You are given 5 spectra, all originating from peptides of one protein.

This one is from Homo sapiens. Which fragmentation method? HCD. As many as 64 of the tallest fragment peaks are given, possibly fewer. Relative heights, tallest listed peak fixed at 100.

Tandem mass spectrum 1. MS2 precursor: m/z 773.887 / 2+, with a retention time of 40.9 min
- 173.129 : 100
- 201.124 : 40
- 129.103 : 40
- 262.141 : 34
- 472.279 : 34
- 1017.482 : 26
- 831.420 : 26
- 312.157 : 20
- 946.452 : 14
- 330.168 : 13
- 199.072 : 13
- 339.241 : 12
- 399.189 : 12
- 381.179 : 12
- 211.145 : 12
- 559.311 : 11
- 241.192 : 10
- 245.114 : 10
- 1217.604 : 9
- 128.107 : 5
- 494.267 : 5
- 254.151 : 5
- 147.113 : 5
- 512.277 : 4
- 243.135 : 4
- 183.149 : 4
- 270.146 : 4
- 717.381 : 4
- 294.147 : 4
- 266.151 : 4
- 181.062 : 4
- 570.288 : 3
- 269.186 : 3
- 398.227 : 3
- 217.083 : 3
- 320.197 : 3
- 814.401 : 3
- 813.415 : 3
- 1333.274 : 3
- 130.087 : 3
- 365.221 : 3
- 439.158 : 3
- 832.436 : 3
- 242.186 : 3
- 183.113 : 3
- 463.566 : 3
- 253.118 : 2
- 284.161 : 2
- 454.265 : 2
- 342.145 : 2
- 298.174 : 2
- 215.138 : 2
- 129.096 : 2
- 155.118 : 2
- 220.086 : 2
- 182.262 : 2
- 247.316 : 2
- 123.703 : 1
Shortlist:
1) SLESLADGGSASPIKD: 0.99
Ion assignments: {"173.129": "a2", "183.113": "b2-H2O", "183.149": "internal-PI-CO", "199.072": "internal-ES-H2O", "201.124": "b2", "211.145": "internal-PI", "215.138": "internal-LE-CO", "217.083": "internal-ES", "242.186": "internal-IK", "243.135": "internal-LE", "245.114": "y2-NH3", "262.141": "y2", "312.157": "b3-H2O", "330.168": "b3", "339.241": "internal-PIK", "399.189": "b4-H2O", "454.265": "y4-H2O", "472.279": "y4", "512.277": "b5-H2O", "559.311": "y5", "717.381": "y7", "813.415": "y9-H2O", "814.401": "y9-NH3", "831.420": "y9", "946.452": "y10", "1017.482": "y11", "1217.604": "y13"}

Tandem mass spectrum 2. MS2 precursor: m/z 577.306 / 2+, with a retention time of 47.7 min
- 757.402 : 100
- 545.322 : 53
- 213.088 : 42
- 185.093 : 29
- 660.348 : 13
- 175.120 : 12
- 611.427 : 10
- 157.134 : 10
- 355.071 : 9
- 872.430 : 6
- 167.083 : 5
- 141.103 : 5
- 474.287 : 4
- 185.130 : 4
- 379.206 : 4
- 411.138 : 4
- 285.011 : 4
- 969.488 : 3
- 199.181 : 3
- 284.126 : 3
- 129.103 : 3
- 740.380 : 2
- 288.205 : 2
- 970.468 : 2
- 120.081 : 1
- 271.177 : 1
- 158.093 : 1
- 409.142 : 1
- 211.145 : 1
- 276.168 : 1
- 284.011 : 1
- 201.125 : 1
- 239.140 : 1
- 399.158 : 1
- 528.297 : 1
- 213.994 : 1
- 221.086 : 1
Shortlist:
1) LAPDPDAWLR: 0.99
Ion assignments: {"157.134": "a2", "158.093": "y1-NH3", "175.120": "y1", "185.093": "internal-PD-CO", "185.130": "b2", "213.088": "internal-PD", "271.177": "y2-NH3", "284.126": "internal-APD", "288.205": "y2", "379.206": "y6++", "474.287": "y3", "528.297": "y4-NH3", "545.322": "y4", "660.348": "y5", "740.380": "y6-NH3", "757.402": "y6", "872.430": "y7", "969.488": "y8"}

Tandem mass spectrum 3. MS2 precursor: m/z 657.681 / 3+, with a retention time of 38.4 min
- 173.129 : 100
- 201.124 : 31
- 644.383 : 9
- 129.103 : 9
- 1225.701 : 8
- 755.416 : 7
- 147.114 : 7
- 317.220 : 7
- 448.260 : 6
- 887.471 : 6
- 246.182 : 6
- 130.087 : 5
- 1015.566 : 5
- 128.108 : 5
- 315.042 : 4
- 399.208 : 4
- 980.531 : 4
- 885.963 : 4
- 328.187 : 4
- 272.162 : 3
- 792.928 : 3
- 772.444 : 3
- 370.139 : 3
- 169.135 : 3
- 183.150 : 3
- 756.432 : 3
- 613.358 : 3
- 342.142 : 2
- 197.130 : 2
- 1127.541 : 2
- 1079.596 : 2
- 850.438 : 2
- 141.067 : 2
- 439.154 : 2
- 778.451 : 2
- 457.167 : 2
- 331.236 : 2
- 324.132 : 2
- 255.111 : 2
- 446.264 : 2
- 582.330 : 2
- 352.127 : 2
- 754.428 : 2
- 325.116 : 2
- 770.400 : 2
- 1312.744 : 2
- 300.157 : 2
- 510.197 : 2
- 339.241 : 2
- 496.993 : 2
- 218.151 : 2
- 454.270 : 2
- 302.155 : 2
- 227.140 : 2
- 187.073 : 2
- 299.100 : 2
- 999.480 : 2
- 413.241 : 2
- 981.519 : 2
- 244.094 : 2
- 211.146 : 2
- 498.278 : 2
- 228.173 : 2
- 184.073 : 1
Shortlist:
1) SLADGGSASPIKDQPVMAVK: 0.99
Ion assignments: {"129.103": "y1-H2O", "130.087": "y1-NH3", "147.114": "y1", "169.135": "internal-PV-CO", "173.129": "a2", "183.150": "internal-PI-CO", "187.073": "internal-AD", "197.130": "internal-PV", "201.124": "b2", "211.146": "internal-PI", "228.173": "y2-H2O", "244.094": "internal-DQ", "246.182": "y2", "272.162": "b3", "300.157": "internal-LAD", "302.155": "internal-VMA", "317.220": "y3", "339.241": "internal-PIK", "399.208": "internal-PVMA", "448.260": "y4", "454.270": "internal-PIKD", "498.278": "internal-PVMAV", "582.330": "internal-PIKDQ", "613.358": "y11++", "644.383": "y6", "755.416": "y7-NH3", "772.444": "y7", "792.928": "y16++", "850.438": "y17++", "885.963": "y18++", "887.471": "y8", "1015.566": "y9", "1225.701": "y11", "1312.744": "y12"}

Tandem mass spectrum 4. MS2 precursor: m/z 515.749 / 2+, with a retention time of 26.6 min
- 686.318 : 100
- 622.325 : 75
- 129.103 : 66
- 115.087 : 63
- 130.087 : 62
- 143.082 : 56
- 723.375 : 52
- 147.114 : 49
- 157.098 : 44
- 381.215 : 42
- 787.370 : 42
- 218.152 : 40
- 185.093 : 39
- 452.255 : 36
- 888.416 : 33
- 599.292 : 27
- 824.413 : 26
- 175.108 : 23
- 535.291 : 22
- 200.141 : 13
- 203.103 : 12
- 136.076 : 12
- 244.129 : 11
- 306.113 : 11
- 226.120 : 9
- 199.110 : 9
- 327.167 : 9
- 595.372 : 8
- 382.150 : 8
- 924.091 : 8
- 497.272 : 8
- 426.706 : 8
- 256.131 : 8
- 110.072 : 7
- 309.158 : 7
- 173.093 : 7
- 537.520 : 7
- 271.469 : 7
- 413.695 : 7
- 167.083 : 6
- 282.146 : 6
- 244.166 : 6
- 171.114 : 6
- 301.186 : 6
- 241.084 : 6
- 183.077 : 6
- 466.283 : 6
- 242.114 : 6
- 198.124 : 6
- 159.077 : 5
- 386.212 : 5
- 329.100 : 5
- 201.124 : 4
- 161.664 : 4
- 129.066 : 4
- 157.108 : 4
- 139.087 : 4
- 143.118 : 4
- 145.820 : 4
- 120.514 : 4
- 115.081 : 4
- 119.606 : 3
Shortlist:
1) AATTSM[Oxidation]AYAK: 0.99
Ion assignments: {"115.087": "a2", "129.103": "y1-H2O", "130.087": "y1-NH3", "136.076": "Imm-Y", "143.082": "b2", "147.114": "y1", "173.093": "internal-AT", "175.108": "internal-TT-CO", "185.093": "internal-TT-H2O", "200.141": "y2-H2O", "201.124": "y2-NH3", "203.103": "internal-TT", "218.152": "y2", "226.120": "b3-H2O", "244.129": "b3", "306.113": "internal-SM[Oxidation]A", "327.167": "b4-H2O", "381.215": "y3", "452.255": "y4", "535.291": "y5-CH4SO", "599.292": "y5", "622.325": "y6-CH4SO", "686.318": "y6", "723.375": "y7-CH4SO", "787.370": "y7", "888.416": "y8"}

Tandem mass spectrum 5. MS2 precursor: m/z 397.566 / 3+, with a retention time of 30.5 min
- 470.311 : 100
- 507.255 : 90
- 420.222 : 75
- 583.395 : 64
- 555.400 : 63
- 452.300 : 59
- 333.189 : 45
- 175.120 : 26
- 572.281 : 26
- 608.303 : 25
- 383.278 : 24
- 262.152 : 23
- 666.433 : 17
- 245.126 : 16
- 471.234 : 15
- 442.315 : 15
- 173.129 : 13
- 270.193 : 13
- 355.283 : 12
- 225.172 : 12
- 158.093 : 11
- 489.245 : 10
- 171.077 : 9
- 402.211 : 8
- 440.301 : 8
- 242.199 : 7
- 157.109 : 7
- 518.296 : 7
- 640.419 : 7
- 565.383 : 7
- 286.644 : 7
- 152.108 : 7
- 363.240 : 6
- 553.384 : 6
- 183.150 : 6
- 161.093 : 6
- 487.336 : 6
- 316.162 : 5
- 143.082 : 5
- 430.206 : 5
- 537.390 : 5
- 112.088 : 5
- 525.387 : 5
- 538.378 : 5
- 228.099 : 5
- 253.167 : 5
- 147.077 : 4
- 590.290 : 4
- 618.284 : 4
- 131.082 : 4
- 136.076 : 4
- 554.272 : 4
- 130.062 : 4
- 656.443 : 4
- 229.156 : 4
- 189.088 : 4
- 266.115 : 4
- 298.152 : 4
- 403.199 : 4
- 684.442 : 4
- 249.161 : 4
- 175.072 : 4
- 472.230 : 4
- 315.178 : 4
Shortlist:
1) RILSLTSSASR: 0.99
Ion assignments: {"112.088": "Imm-R-NH3", "147.077": "internal-SS-CO", "157.109": "y1-H2O", "158.093": "y1-NH3", "161.093": "internal-TS-CO", "171.077": "internal-TS-H2O", "175.072": "internal-SS", "175.120": "y1", "189.088": "internal-TS", "242.199": "a2", "245.126": "y2-NH3", "253.167": "b2-NH3", "262.152": "y2", "270.193": "b2", "315.178": "y3-H2O", "316.162": "y3-NH3", "333.189": "y3", "355.283": "a3", "383.278": "b3", "402.211": "y4-H2O", "403.199": "y4-NH3", "420.222": "y4", "442.315": "a4", "452.300": "b4-H2O", "470.311": "b4", "489.245": "y5-H2O", "507.255": "y5", "555.400": "a5", "565.383": "b5-H2O", "583.395": "b5", "590.290": "y6-H2O", "608.303": "y6", "666.433": "b6-H2O", "684.442": "b6"}

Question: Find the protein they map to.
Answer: Fanconi anemia group E protein (FANCE, Q9HB96).

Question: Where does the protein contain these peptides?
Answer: LAPDPDAWLR (125-134), SLESLADGGSASPIKD (238-253), SLADGGSASPIKDQPVMAVK (241-260), RILSLTSSASR (371-381), AATTSMAYAK (482-491).

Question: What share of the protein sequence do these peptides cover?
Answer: Coverage 10% (54/536 residues).